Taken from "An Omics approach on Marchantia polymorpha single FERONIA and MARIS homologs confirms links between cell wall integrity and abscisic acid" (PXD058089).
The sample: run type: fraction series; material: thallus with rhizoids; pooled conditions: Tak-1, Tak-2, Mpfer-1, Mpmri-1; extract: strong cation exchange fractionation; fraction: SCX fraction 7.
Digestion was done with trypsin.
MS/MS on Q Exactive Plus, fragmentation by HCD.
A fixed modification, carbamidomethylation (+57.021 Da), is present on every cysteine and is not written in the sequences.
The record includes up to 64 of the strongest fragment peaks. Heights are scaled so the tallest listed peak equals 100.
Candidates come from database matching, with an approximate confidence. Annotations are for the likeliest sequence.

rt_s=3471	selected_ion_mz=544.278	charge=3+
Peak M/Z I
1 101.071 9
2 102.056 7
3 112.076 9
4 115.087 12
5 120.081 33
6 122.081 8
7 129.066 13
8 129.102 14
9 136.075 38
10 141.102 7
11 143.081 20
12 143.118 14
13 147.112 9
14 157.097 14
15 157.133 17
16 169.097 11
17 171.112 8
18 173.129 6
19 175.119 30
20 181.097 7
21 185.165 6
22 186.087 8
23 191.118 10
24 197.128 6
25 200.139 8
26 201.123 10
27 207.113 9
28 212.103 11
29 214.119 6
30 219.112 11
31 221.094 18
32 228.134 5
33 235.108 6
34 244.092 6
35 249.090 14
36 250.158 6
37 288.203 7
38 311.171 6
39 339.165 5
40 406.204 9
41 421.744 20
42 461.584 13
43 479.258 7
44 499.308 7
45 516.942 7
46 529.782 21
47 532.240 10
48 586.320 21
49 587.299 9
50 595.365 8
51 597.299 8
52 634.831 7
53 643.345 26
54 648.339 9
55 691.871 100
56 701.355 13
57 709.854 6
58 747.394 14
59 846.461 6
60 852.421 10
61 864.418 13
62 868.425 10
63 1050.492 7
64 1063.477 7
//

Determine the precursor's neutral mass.
1629.812 Da = 3 × (m/z − 1.00728).

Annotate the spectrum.
  175.119 y1 +R
  499.308 y4 +PAR
  250.158 y4++
  421.744 y7++ +ITE
  479.258 y8++ +D
  529.782 y9++ +T
  586.320 y10++ +I
  643.345 y11++ +N
  691.871 y12++ +P
  461.584 y12+++
  249.090 b2 +M[Oxidation]T
  634.831 y11-NH3++
  221.094 a2
  102.056 immonium E

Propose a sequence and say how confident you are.
M[Oxidation]TPNITDITEPARR
Assignment confidence: 0.99
Probably mixed in: AAAPASIWYGEDRPK/3 at m/z 544.61, with b2 143.081, y1 147.112, b3 214.119, b4 311.171, y6 701.355, y7 864.418, y8 1050.492